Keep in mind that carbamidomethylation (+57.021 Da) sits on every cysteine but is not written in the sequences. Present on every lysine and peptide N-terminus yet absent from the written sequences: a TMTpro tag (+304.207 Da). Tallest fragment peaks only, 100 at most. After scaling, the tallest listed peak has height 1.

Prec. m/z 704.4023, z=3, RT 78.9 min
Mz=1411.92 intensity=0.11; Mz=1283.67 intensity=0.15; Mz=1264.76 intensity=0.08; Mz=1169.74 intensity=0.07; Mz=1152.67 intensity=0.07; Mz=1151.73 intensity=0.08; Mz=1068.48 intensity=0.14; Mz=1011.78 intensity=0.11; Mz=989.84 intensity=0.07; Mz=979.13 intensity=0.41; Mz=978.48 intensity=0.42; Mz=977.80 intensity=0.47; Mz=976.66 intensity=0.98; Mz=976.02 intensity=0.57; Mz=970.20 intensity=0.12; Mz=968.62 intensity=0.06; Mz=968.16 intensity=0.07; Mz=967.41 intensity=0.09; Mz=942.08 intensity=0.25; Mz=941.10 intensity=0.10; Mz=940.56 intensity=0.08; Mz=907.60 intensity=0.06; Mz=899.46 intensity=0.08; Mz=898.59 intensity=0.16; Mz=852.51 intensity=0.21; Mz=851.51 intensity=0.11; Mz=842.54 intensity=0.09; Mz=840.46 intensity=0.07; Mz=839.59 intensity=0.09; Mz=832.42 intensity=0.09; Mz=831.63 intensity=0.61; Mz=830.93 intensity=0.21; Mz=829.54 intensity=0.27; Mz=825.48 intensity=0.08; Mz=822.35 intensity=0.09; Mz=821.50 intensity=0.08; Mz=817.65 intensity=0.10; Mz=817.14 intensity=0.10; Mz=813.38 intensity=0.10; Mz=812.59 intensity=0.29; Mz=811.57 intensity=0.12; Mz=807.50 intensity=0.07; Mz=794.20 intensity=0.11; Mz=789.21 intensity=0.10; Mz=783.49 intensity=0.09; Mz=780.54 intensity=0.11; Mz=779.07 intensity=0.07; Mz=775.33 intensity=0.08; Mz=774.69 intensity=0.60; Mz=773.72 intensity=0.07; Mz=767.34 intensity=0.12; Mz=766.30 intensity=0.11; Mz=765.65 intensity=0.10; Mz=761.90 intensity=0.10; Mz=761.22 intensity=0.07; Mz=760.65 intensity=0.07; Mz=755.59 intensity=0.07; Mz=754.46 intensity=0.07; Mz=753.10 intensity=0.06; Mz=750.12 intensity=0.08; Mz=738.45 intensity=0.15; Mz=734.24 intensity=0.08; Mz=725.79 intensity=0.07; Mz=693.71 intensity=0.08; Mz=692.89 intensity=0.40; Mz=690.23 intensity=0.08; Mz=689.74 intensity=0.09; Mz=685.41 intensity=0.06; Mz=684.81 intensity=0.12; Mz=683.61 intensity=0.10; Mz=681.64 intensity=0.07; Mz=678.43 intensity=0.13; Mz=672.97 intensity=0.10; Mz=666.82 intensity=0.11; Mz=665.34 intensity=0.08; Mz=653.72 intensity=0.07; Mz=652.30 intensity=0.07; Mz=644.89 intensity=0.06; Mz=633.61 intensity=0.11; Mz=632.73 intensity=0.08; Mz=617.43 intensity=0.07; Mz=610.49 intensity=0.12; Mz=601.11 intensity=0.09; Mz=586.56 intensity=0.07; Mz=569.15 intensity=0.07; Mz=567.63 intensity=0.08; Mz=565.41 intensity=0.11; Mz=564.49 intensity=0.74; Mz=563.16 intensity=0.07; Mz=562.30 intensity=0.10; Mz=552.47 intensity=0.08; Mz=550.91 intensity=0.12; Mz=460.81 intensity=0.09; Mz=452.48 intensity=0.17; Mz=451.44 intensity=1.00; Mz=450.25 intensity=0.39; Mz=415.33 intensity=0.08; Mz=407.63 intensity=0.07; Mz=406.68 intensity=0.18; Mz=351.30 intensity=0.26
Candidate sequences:
#1 GTFQCLGTIQHLK: high, 99%
Modifications: only the fixed ones; Molecular formula: C82[13C]14H157N21[15N]4O25S; Monoisotopic mass: 2110.1854 Da; Error: -0.2 ppm; Share of listed intensity explained: 32%; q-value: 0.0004; Protein: Retinal-specific phospholipid-transporting ATPase ABCA4 (Abca4, O35600); Residues the ladder does not order: G1-F3
Peak labels:
* 451.44 = y1
* 564.49 = y2
* 351.30 = y3²⁺
* 829.54 = y4
* 415.33 = y4²⁺
* 550.91 = y7²⁺
* 610.49 = b3
* 738.45 = b4
* 898.59 = b5
* 1011.78 = b6
* 1068.48 = b7
* 1169.74 = b8
* 774.69 = b11²⁺
* 830.93 = b12²⁺
* 811.57 = y4-H2O
* 812.59 = y4-NH3
* 1264.76 = b9-H2O
* 765.65 = b11-H2O²⁺
* 452.48 = y1 isotope
* 565.41 = y2 isotope
* 899.46 = b5 isotope

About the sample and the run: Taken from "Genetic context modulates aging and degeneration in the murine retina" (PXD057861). Derived from Mus musculus. The proteins had been digested by trypsin. Peptides were fragmented with CID and the spectra were recorded on Orbitrap Eclipse. Low-resolution MS/MS; allow 0.5 m/z on fragment masses.